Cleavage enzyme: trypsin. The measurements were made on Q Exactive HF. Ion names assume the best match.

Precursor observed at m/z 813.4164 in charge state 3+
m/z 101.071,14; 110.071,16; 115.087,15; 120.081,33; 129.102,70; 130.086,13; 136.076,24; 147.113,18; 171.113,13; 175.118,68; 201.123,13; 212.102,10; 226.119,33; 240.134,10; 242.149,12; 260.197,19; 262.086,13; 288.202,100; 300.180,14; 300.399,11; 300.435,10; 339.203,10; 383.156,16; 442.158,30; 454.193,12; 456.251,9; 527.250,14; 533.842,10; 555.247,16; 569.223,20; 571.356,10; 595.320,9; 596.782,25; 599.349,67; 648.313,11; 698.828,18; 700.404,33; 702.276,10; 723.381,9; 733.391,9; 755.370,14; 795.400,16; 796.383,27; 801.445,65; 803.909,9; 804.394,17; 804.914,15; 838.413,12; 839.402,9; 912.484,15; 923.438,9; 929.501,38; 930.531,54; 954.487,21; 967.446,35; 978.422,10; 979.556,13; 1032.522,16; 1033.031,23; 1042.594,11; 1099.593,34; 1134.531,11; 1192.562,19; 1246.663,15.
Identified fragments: 175.118 = y1 +R, 288.202 = y2 +L, 599.349 = y5 +PVD, 300.180 = y5^2, 700.404 = y6 +T, 801.445 = y7 +T, 929.501 = y8 +Q, 1042.594 = y9 +L, 1099.593 = y10 +G, 1246.663 = y11 +F, 595.320 = b5, 723.381 = b6 +Q, 838.413 = b7 +D, 967.446 = b8 +E, 1192.562 = b10 +PQ, 596.782 = b10^2, 698.828 = b12^2 +FG, 755.370 = b13^2 +L, 912.484 = y8-NH3, 456.251 = y8-H2O^2, 1032.522 = y18-H2O^2, 339.203 = b3-H2O, 171.113 = int. GL, 226.119 = int. PQ, 242.149 = int. LQ, 101.071 = immonium Q, 110.071 = immonium H, 120.081 = immonium F, 1033.031 = y18-H2O^2+i
Proposed peptide: VKETHQDEPQFGLQTTPVDLR (high, 98%)
Modified residues: none
Elemental formula: C106H168N30O36
Calculated monoisotopic mass: 2437.2238 Da
Mass error: +1.5 ppm
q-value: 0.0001
Neutral mass: 2437.227 Da